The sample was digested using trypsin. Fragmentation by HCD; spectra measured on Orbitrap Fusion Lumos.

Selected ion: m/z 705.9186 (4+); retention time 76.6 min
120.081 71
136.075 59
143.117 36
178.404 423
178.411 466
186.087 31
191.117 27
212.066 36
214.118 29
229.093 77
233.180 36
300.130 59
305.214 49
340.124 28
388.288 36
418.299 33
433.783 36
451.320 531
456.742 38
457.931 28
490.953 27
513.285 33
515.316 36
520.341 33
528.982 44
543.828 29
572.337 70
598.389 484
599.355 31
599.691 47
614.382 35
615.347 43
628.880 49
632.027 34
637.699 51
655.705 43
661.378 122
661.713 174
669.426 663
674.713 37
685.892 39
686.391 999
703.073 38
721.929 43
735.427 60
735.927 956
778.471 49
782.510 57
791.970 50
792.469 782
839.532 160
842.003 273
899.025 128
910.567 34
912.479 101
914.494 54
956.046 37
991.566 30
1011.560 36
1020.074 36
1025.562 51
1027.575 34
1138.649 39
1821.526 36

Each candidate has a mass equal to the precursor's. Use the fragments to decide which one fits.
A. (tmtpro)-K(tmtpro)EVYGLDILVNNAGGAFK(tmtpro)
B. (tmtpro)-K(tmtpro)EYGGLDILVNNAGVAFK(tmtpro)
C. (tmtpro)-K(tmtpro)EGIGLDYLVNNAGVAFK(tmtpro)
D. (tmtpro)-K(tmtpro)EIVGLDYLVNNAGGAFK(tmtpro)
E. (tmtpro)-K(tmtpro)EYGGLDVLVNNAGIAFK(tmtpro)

The peptide is (tmtpro)-K(tmtpro)EYGGLDVLVNNAGIAFK(tmtpro) (E). Matching the b and y ions to the spectrum gives 4 for A, 9 for B, 4 for C, 4 for D and 20 for E.

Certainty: 99%
Peak labels:
ion	m/z
y1 +K(tmtpro)	451.320
y2 +F	598.389
y3 +A	669.426
y4 +I	782.510
y5 +G	839.532
y6 +A	910.567
y8 +NN	1138.649
b2++ +(tmtpro)-K(tmtpro)E	433.783
b3++ +Y	515.316
b4++ +G	543.828
b5++ +G	572.337
b6++ +L	628.880
b7++ +D	686.391
b8++ +V	735.927
b9++ +L	792.469
b10++ +V	842.003
b11++ +N	899.025
b12++ +N	956.046
b13++ +A	991.566
b14++ +G	1020.074
b14-NH3++	1011.560
NA internal	186.087
VN internal	214.118
NN internal	229.093
NNA internal	300.130
imm(F)	120.081
imm(Y)	136.075
whole tag	305.214